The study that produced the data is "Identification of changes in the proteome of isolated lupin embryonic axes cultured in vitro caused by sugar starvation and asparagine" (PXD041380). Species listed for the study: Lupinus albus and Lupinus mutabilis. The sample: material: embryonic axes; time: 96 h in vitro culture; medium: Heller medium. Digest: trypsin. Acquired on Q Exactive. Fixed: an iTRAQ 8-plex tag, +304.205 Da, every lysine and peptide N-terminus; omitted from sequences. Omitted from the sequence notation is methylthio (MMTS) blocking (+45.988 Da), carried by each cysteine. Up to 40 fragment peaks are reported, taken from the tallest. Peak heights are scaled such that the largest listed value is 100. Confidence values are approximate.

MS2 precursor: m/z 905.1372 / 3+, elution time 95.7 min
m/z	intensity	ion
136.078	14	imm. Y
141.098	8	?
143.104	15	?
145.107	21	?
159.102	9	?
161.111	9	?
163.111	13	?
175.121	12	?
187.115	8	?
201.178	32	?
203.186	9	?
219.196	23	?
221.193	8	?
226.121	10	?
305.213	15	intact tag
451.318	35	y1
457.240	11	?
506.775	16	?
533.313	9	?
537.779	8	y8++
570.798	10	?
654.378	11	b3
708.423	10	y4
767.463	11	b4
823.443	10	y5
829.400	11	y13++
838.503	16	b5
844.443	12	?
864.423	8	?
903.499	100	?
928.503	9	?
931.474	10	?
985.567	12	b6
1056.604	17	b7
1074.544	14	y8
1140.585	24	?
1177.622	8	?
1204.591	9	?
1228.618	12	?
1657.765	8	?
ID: SVYLAFAPDEEIGGHDGAEK
Confidence: 90%
Molecular formula: C107[13C]14H185N29[15N]2O39
Backbone bonds with an ion: 9 of 19
Precursor neutral mass: 2712.390 Da